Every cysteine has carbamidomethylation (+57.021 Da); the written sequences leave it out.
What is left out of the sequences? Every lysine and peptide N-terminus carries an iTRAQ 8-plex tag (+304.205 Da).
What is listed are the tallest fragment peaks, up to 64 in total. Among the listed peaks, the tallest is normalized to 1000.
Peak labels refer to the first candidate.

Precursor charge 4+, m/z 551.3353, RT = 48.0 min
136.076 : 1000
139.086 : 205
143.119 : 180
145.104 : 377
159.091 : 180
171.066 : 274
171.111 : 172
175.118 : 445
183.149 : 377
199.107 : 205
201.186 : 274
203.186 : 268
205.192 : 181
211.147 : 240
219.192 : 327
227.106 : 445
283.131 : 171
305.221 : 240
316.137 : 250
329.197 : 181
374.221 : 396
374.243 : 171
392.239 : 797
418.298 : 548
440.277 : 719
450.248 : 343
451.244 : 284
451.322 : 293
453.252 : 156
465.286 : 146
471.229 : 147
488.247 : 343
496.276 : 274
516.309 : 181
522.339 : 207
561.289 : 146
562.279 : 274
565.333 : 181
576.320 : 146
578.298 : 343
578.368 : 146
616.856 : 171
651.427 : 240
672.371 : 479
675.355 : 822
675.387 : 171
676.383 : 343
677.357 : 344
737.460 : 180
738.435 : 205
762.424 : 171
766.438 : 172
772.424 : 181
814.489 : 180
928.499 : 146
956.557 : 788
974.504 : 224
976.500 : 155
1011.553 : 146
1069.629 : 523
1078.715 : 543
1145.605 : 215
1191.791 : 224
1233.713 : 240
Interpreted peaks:
175.118,y1
488.247,y4
672.371,y6
1011.553,y9
418.298,b1
1078.715,b4
1191.791,b5
471.229,y4-NH3
Leading candidate: LLKDLPELALDTPR (confidence 0.90)
Elemental formula: C86[13C]14H172N24[15N]2O28
Share of listed intensity explained: 15%
Cleavages seen: 6 of 13
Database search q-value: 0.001
Protein match: Programmed cell death protein 4 (PDCD4, A0ABI7W1L7)
Residues whose order the peaks leave open: L2-D4, P6-L8, A9-L10, D11-P13

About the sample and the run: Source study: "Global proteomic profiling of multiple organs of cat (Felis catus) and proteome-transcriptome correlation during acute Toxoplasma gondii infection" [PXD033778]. Sample: Felis catus. Sample details: time: 7 days post-infection. Enzymatic digestion was performed using trypsin. For these measurements the instrument was TripleTOF 5600.